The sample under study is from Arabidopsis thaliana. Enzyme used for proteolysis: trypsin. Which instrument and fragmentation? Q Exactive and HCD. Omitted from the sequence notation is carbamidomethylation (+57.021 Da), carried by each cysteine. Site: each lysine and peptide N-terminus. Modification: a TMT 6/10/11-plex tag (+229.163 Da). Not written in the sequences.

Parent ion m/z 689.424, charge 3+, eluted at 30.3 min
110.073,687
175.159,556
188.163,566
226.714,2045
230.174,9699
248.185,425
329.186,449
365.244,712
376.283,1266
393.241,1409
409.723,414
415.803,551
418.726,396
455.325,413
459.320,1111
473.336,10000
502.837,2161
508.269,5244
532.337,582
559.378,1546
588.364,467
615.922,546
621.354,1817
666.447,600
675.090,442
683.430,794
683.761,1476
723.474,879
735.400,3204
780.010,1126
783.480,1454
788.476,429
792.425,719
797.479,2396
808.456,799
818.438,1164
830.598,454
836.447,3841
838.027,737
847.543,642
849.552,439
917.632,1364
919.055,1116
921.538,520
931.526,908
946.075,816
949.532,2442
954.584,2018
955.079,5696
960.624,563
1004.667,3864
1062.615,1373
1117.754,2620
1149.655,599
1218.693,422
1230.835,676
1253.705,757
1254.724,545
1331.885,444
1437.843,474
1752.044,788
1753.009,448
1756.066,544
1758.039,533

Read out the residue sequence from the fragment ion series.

Precursor (3+) at m/z 689.424: neutral mass 2065.250 Da.

y ions read from the C-terminal end; the starting point is water plus a proton (19.018):
y1 376.283: +357.265 = K(+229.16)
y2 473.336: +97.053 = P
y3 830.598: +357.262 = K(+229.16)
y4 917.632: +87.034 = S
y5 1004.667: +87.035 = S
y6 1117.754: +113.087 = L/I
y7 1230.835: +113.081 = L/I
y8 1331.885: +101.050 = T
Between the last y ion and the whole peptide (MH+): 734.37 = an open gap

The b series goes from the N-terminus, and its starting value is a proton (1.007):
b1 393.241: +392.234 = Y with the terminal +229.16
b2 508.269: +115.028 = D
b3 621.354: +113.085 = L/I
b4 735.400: +114.046 = N
b5 836.447: +101.047 = T
b6 949.532: +113.085 = L/I
b7 1062.615: +113.083 = L/I
b8 1149.655: +87.040 = S

Peptide matched to the spectrum: YDLNTIISSKPK, computed mass 2065.239 Da. Note that the steps do not separate L from I.

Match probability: 99%
Explained peaks: tag ion at 230.174; int. LNT at 329.186; a1 at 365.244; y1 at 376.283; b1 at 393.241; y3^2+ at 415.803; y2-H2O at 455.325; y4^2+ at 459.320; y2 at 473.336; y5^2+ at 502.837; b2 at 508.269; int. SSK at 532.337; y6^2+ at 559.378; y7^2+ at 615.922; b3 at 621.354; y8^2+ at 666.447; parent-H2O^3+ at 683.430; parent-NH3^3+ at 683.761; y9^2+ at 723.474; b4 at 735.400; y10^2+ at 780.010; b10-H2O^2+ at 788.476; b10^2+ at 797.479; a5 at 808.456; b5-H2O at 818.438; y3 at 830.598; b5 at 836.447; y4 at 917.632; a6 at 921.538; b6-H2O at 931.526; b6 at 949.532; y5 at 1004.667; b7 at 1062.615; y6 at 1117.754; b8 at 1149.655; y7 at 1230.835; y8 at 1331.885